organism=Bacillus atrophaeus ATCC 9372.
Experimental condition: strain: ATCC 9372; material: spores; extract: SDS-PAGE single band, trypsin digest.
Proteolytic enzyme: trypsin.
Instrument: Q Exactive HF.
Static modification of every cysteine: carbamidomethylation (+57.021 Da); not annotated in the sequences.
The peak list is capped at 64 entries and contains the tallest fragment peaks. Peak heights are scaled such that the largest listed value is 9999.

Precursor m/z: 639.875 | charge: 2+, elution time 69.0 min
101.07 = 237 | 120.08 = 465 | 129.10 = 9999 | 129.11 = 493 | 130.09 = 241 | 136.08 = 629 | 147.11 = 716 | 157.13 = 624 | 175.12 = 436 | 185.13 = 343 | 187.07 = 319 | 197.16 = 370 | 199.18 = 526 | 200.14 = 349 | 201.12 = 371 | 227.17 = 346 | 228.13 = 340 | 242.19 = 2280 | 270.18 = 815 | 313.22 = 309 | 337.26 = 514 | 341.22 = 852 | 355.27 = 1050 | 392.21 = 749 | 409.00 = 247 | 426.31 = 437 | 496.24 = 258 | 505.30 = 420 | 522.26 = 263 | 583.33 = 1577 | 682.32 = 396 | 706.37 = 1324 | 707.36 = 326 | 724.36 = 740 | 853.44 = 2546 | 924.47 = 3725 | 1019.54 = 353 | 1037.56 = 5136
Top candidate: LKLAFSNIGTSK
Conf.: near certain, 99%
Alternatives: none
Molecular formula: C58H99N15O17
Bond coverage: 8 of 11
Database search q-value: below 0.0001
Source protein: Acyl-CoA dehydrogenase (BATR1942_02810, A0ABM5LUK9)
Position in protein: 264-275
Annotation: 147.11: y1; 392.21: y4; 505.30: y5; 706.37: y7; 853.44: y8; 924.47: y9; 1037.56: y10; 583.33: y11^2; 242.19: b2; 355.27: b3; 426.31: b4; 129.10: y1-H2O; 130.09: y1-NH3; 337.26: b3-H2O; 157.13: internal-LA-CO; 185.13: internal-LA; 200.14: internal-NI-CO; 228.13: internal-NI; 313.22: internal-KLA; 120.08: imm(F)